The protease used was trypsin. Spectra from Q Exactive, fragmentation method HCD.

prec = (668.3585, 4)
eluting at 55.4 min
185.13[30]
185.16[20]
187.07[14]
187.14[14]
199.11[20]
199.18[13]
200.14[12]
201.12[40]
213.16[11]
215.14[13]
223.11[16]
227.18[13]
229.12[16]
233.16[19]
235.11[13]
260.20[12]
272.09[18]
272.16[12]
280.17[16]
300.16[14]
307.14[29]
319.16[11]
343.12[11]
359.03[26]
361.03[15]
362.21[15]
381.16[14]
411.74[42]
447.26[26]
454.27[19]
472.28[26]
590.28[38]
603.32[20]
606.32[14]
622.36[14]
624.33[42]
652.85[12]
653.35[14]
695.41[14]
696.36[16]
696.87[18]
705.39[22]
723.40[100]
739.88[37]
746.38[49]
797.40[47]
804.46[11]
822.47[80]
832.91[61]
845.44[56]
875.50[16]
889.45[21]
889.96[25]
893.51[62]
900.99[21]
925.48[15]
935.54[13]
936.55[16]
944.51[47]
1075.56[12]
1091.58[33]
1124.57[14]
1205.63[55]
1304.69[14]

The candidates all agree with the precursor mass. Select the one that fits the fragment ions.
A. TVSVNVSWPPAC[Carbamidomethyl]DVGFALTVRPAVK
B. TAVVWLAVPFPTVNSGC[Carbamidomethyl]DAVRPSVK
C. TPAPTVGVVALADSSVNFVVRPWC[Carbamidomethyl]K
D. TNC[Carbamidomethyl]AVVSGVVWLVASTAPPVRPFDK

The answer is C, TPAPTVGVVALADSSVNFVVRPWC[Carbamidomethyl]K.

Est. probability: 99%
Assignments:
- 185.13: internal-AL
- 187.07: internal-AD
- 199.11: b2
- 201.12: internal-TV
- 300.16: internal-LAD
- 307.14: y2
- 454.27: internal-PTVGV
- 590.28: y4
- 603.32: y9++
- 606.32: b7-H2O
- 624.33: b7
- 652.85: y10++
- 653.35: y10++ M+1
- 695.41: a8
- 696.36: y11++
- 696.87: y11++ M+1
- 705.39: b8-H2O
- 723.40: b8
- 739.88: y12++
- 746.38: y5
- 797.40: y13++
- 804.46: b9-H2O
- 822.47: b9
- 832.91: y14++
- 845.44: y6
- 875.50: b10-H2O
- 889.45: y15++
- 889.96: y15++ M+1
- 893.51: b10
- 944.51: y7
- 1091.58: y8
- 1205.63: y9
- 1304.69: y10